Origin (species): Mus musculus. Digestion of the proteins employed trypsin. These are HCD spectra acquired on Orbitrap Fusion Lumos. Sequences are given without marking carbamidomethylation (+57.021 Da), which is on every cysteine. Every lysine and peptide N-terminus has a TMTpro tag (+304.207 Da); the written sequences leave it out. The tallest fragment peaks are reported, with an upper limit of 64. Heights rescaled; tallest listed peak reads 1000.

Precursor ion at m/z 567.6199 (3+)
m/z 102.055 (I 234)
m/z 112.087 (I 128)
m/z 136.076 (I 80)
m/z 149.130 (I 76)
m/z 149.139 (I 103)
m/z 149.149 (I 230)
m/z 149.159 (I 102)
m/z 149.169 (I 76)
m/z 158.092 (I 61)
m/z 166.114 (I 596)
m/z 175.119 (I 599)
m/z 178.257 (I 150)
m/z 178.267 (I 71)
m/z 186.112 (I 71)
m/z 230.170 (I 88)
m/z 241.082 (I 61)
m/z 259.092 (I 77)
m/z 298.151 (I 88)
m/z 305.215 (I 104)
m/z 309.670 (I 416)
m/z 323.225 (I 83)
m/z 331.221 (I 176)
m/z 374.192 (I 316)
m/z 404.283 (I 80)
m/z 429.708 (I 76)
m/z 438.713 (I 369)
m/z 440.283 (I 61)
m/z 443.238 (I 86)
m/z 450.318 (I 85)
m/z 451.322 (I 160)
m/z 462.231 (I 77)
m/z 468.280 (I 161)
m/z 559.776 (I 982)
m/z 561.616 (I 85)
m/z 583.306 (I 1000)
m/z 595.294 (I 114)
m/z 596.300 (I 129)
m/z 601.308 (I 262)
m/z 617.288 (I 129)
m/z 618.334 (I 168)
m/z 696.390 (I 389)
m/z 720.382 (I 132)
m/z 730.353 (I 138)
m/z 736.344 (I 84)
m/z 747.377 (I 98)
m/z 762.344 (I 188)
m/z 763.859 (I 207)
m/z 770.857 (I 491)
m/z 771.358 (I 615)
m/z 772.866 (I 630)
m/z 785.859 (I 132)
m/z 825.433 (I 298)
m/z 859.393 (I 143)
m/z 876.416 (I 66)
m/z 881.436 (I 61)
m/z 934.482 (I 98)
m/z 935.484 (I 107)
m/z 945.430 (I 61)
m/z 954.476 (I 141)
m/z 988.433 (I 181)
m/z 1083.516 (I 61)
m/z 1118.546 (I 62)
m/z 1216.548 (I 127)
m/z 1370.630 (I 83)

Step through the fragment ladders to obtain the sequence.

From precursor m/z 567.6199 and charge 3+, the neutral mass comes to 1699.838 Da.

Series: y; read from: C-terminus; start: water plus a proton (19.018):
y1 175.119: +156.101 = R
y2 331.221: +156.102 = R
y(n) 618.334: +287.113 = perhaps T + W (order unknown)
y(n) 747.377: +129.043 = E
y(n) 876.416: +129.039 = E
y(n) 1118.546: +242.130 = perhaps E + L/I (order unknown)
Intact peptide (MH+) less the final y ion: 582.30 = perhaps D + Y, or F + M, or M + M(+15.99), after taking off the terminal +304.21 (order unknown)

Beginning at a proton (1.007), read the b ions from the N-terminus:
b1 468.280: +467.273 = Y with the terminal +304.21
b2 583.306: +115.026 = D
b3 696.390: +113.084 = L/I
b4 825.433: +129.043 = E
b5 954.476: +129.043 = E
b6 1083.516: +129.040 = E
b(n) 1370.630: +287.114 = perhaps T + W (order unknown)
End of the b ladder to MH+ - H2O: 312.20 = maybe R + R

These steps get as far as YDLEEE<287.114>RR, leaving the gaps open. I and L are not distinguished.

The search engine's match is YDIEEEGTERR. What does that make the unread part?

GTE accounts for the 287.114 gap (calc. 287.112).
The whole peptide comes to 1699.834 Da, against 1699.838 measured.

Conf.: 99%
Ion assignments: 583.306 (b2) | 559.776 (y9²⁺) | 175.119 (y1) | 166.114 (y2²⁺) | 309.670 (y5²⁺) | 696.390 (b3) | 438.713 (y7²⁺) | 374.192 (y6²⁺) | 825.433 (b4) | 601.308 (y5-NH3) | 102.055 (imm. E) | 988.433 (y8-NH3) | 331.221 (y2) | 618.334 (y5) | 468.280 (b1) | 859.393 (y7-NH3) | 954.476 (b5) | 730.353 (y6-NH3) | 617.288 (y10²⁺) | 112.087 (imm. R-NH3) | 1216.548 (y10-NH3) | 305.215 (cleaved tag) | 747.377 (y6) | 443.238 (y3-NH3) | 561.616 (precursor-H2O³⁺) | 1370.630 (b9) | 136.076 (imm. Y) | 259.092 (int EE) | 429.708 (y7-H2O²⁺) | 876.416 (y7) | 1118.546 (y9) | 440.283 (a1) | 1083.516 (b6) | 158.092 (y1-NH3) | 241.082 (int EE-H2O)